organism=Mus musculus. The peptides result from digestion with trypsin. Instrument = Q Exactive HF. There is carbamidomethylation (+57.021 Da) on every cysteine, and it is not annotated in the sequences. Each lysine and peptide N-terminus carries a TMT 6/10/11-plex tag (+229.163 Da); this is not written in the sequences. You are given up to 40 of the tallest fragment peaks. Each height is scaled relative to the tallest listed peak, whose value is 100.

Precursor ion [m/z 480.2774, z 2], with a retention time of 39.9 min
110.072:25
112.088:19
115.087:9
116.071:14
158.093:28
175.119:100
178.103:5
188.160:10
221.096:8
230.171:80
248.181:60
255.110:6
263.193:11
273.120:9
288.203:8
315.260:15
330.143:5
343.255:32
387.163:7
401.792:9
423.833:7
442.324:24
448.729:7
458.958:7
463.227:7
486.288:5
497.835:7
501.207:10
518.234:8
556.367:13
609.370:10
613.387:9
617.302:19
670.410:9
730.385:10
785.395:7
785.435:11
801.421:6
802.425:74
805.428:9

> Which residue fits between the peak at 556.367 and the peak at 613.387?
The peaks are 57.020 apart, matching glycine (G) with residue mass 57.021.

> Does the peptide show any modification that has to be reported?
None.

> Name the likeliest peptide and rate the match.
LVNGGDR
Estimated confidence: confident, 99%

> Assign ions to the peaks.
175.119 [y1]; 518.234 [y5]; 617.302 [y6]; 343.255 [b1]; 442.324 [b2]; 556.367 [b3]; 613.387 [b4]; 670.410 [b5]; 785.435 [b6]; 158.093 [y1-NH3]; 273.120 [y2-NH3]; 330.143 [y3-NH3]; 387.163 [y4-NH3]; 501.207 [y5-NH3]; 315.260 [a1]; 112.088 [Imm-R-NH3]; 230.171 [intact tag]

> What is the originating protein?
Scavenger receptor cysteine-rich domain-containing protein DMBT1 (Dmbt1, Q60997), residues 39 to 45.

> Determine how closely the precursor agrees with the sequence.
The mass error is +0.4 ppm, as the calculated m/z is 480.2772.

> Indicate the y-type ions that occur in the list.
y1, y5 and y6.

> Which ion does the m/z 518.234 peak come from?
m/z 518.234 corresponds to y5, i.e. the last 5 residues (NGGDR), charge 1+.